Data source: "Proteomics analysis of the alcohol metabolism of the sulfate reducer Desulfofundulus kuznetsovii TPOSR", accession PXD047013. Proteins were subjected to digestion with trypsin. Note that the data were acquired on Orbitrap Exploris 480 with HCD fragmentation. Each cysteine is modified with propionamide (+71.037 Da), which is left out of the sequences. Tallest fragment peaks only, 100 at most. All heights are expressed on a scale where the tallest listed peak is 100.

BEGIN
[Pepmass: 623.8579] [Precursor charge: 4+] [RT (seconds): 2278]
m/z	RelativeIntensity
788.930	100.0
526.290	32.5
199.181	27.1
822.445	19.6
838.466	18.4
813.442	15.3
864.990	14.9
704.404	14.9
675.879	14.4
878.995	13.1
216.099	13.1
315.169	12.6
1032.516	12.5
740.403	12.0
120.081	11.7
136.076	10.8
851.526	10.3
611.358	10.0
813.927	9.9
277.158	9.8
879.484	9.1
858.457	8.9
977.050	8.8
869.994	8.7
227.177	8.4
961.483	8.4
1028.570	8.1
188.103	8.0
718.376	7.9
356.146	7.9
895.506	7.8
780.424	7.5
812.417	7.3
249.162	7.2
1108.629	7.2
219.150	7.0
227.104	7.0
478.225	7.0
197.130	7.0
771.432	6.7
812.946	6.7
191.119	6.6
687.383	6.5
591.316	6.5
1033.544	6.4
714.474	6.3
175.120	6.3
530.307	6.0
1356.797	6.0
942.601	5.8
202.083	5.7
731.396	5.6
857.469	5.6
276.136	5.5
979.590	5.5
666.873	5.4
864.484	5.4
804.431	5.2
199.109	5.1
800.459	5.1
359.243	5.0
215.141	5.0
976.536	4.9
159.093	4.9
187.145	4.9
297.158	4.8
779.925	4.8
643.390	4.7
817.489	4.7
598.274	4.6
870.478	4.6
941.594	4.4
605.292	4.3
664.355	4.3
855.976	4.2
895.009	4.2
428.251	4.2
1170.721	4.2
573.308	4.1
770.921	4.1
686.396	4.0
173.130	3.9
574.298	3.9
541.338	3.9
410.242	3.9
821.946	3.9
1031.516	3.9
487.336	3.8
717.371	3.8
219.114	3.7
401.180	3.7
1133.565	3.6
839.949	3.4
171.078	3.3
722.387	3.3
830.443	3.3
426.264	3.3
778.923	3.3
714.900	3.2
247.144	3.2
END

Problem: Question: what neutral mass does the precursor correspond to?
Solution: 2491.402 Da, found by subtracting 1.00728 from the m/z and multiplying the difference by 4.

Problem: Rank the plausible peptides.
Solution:
1. LINSLYIVPEELEQHNLKLAR (firm, 99%)

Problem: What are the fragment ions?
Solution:
imm. Y	136.076
y1	175.120
internal-VP	197.130
internal-PE-CO	199.109
a2	199.181
internal-NS	202.083
internal-PE	227.104
b2	227.177
internal-LY-CO	249.162
internal-LY	277.158
internal-INS-H2O	297.158
internal-INS	315.169
internal-PEE	356.146
y3	359.243
b4-H2O	410.242
y7++	426.264
b4	428.251
y4	487.336
y13+++	526.290
b5	541.338
internal-PEELE	598.274
y10++	611.358
y11-H2O++	666.873
y11++	675.879
b6-H2O	686.396
b6-NH3	687.383
b6	704.404
y6	714.474
y12-H2O++	731.396
y12++	740.403
y13-H2O++	779.925
y13-NH3++	780.424
y13++	788.930
b7-NH3	800.459
b7	817.489
y14++	838.466
y7	851.526
y15++	895.009
y15++ isotope	895.506
y16++	976.536
y8	979.590
y9	1108.629

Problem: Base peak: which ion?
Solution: The peak at m/z 788.930 comes from y13++, that is, the last 13 residues (PEELEQHNLKLAR), charge 2+.

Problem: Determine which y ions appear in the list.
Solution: y1, y3, y4, y6, y7, y8, y9, y10, y11, y12, y13, y14, y15 and y16.

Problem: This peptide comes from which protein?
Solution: 2-oxoglutarate ferredoxin oxidoreductase subunit alpha (SAMN02745219_02230, A0A1M6I7F4, Desulfofundulus thermosubterraneus), residues 206 to 226.